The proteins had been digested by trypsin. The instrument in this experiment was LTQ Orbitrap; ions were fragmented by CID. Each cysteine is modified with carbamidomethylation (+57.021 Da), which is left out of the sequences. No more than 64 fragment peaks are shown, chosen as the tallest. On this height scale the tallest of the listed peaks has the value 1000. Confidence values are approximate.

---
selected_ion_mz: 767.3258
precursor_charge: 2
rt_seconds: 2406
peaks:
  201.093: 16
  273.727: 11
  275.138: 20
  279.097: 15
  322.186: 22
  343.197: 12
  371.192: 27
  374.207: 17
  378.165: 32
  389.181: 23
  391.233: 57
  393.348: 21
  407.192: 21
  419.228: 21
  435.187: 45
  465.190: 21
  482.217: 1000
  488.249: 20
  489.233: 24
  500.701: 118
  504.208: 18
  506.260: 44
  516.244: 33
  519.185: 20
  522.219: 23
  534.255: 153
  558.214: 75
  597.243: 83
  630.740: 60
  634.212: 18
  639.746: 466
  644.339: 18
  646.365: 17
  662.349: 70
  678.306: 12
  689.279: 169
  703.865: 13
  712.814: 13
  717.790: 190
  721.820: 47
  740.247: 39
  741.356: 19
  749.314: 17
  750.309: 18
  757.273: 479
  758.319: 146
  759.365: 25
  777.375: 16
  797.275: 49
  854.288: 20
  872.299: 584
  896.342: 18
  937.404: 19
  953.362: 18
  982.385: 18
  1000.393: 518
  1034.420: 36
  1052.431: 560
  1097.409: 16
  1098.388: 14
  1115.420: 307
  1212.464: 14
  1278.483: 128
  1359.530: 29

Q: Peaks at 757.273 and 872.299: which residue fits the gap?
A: The spacing of 115.026 matches aspartate (D), whose residue mass is 115.027.

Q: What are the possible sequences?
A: VGVYDKDCDCFR, probability 0.99

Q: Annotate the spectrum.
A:
int. YD	279.10
y2	322.19
int. VYD	378.17
a4	391.23
int. YDK	407.19
b4	419.23
int. GVYD	435.19
y3-NH3	465.19
y3	482.22
y7^2	500.70
a5	506.26
b5-H2O	516.24
int. DKDC	519.19
int. YDKD	522.22
b5	534.26
y8^2	558.21
y4	597.24
y9-H2O^2	630.74
y9^2	639.75
b6-H2O	644.34
b6	662.35
y10^2	689.28
y11^2	717.79
y5-NH3	740.25
y5	757.27
precursor-H2O^2	758.32
b7-H2O	759.37
b7	777.38
y6-H2O	854.29
y6	872.30
b8	937.40
y7-H2O	982.39
y7	1000.39
b9-H2O	1034.42
b9	1052.43
y8-H2O	1097.41
y8-NH3	1098.39
y8	1115.42
b10	1212.46
y9	1278.48
b11	1359.53

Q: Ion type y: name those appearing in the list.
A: y2, y3, y4, y5, y6, y7, y8, y9, y10 and y11.

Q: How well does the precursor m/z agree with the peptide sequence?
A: The computed m/z is 767.3267; the error is therefore -1.1 ppm.

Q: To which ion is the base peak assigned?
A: That's y3 at m/z 482.217, in other words the last 3 residues (CFR), charge 1+.